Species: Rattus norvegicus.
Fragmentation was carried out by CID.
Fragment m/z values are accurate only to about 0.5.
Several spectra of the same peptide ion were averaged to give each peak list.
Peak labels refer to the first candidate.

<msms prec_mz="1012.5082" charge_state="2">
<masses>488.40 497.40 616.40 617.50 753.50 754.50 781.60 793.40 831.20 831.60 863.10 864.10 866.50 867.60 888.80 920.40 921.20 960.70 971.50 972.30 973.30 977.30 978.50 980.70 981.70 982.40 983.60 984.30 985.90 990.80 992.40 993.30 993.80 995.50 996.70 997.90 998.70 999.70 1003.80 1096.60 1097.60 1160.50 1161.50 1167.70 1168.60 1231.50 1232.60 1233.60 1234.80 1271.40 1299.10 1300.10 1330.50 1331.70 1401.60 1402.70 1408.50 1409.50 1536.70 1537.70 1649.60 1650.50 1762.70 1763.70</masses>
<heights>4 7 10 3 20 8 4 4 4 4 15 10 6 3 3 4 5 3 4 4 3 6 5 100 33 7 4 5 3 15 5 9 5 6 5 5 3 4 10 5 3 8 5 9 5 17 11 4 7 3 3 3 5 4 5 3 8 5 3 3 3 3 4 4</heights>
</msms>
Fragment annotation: 488.40 is y4 | 616.40 is y5 or y10++ | 753.50 is y6 | 754.50 is y6 isotope | 793.40 is b7 | 863.10 is y14++ | 866.50 is y7 | 867.60 is y7 isotope | 920.40 is y15++ | 993.30 is b9-H2O | 995.50 is y8-H2O | 1160.50 is y9 | 1161.50 is y9 isotope | 1231.50 is y10 | 1232.60 is y10 isotope | 1271.40 is b11 | 1330.50 is y11 | 1331.70 is y11 isotope | 1401.60 is y12 | 1402.70 is y12 isotope | 1408.50 is b12 | 1409.50 is b12 isotope | 1536.70 is b13 | 1537.70 is b13 isotope | 1649.60 is b14 | 1650.50 is b14 isotope | 1762.70 is b15 | 1763.70 is b15 isotope
Best candidate: LADYC[+57.0215]AVAM[+15.9949]FIHQLLSR
How sure: 99%
Mods: carbamidomethylation on C5 and oxidation on M9
Cleavages seen: 12 of 16
Stretches of unproven order: L1-A2, Y4-C5, M9-F10, S16-R17